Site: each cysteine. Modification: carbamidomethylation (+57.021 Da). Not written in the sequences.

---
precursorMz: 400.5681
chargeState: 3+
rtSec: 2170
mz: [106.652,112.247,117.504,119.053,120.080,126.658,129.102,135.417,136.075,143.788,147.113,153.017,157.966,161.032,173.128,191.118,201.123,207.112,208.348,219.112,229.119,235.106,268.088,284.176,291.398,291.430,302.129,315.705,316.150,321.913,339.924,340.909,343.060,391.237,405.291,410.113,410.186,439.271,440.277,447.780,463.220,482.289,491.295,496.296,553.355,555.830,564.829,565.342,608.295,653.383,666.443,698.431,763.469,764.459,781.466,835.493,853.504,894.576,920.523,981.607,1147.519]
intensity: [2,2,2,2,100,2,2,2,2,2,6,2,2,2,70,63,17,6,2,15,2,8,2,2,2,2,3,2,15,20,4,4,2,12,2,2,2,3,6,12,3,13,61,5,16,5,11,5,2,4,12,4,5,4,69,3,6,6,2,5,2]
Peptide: AFSIDIIRHK
P(correct): 99%
Other candidates: none
PTMs: none
Molecular formula: C55H90N16O14
Calculated monoisotopic mass: 1198.6822 Da
Precursor error: +0.2 ppm
Intensity explained: 79%
Bonds covered: 7 of 9
Protein match: Microtubule-actin cross-linking factor 1, isoforms 6/7 (MACF1, O94854)
Residues: 1843-1852
Neutral mass: 1198.682 Da
Residues the ladder does not order: I7-H9
Fragment assignments: 120.080 = immonium F; 173.128 = int. SI-CO; 781.466 = y6; 191.118 = a2; 491.295 = y8 2+; 201.123 = int. SI; 553.355 = y4; 219.112 = b2; 316.150 = int. SID; 482.289 = y8-H2O 2+; 391.237 = y6 2+; 447.780 = y7 2+; 666.443 = y5; 564.829 = y9 2+; 235.106 = int. FS; 147.113 = y1; 207.112 = int. FS-CO; 463.220 = int. FSID; 129.102 = y1-H2O; 229.119 = int. ID

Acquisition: Sample: Homo sapiens. The protease used was trypsin. MS2 fragmentation method: HCD.